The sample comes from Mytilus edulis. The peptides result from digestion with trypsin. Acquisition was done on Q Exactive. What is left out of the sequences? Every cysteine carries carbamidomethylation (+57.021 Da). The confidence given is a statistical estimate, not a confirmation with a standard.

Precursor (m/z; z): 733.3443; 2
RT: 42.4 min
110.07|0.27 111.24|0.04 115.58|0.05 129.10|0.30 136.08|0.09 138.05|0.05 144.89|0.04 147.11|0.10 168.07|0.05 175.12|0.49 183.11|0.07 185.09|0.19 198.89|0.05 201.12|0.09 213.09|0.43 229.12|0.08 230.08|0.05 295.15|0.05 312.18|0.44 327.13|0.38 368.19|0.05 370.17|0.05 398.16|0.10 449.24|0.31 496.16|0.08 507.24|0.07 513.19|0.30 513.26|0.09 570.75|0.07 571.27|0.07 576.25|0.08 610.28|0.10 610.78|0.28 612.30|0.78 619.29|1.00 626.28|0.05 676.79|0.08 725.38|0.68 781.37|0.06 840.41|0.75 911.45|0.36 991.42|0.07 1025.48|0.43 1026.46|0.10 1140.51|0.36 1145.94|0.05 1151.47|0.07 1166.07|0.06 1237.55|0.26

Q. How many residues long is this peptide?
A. Its length is 12 residues.

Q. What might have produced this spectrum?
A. {"LDPDNADIYHHR": "99%"}

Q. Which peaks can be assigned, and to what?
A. imm(H) (110.07), imm(Y) (136.08), y1 (175.12), int. DP-28 (185.09), a2 (201.12), int. DP (213.09), b2 (229.12), int. DN (230.08), y2-17 (295.15), y2 (312.18), int. PDN (327.13), int. PDNA (398.16), y3 (449.24), int. PDNAD (513.19), y9^2+ (570.75), y10-18^2+ (610.28), y10-17^2+ (610.78), y4 (612.30), y10^2+ (619.29), b6 (626.28), y11^2+ (676.79), y5 (725.38), y6 (840.41), y7 (911.45), y8 (1025.48), y9 (1140.51), y10 (1237.55)

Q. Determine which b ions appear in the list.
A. b2 and b6.